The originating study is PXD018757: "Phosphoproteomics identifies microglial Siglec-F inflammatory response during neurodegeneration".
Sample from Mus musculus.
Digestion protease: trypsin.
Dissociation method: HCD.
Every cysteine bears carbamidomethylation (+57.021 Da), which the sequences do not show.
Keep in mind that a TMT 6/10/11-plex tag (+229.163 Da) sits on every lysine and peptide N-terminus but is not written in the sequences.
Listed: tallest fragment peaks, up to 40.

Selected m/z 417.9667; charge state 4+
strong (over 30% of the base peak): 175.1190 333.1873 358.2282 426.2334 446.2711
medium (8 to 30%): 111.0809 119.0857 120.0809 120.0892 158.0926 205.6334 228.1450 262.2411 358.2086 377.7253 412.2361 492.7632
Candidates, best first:
  QPPM(+15.99)FS(+79.97)PLISAR - fairly confident
Formula: C69[13C]4H119N17[15N]O22PS
Monoisotopic mass: 1667.8309 Da
Precursor mass error: +4.1 ppm
Matched intensity: 66%
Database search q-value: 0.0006
From protein: Intersectin-2 (Itsn2, Q9Z0R6)
Location: 105-116
Species: Mus musculus
Observed mass: 1667.838 Da
Peak identities: F immonium = 120.0809 | y1-17 = 158.0926 | y1 = 175.1190 | y2-18 = 228.1450 | y3 = 333.1873 | b1 = 358.2282 | y4 = 446.2711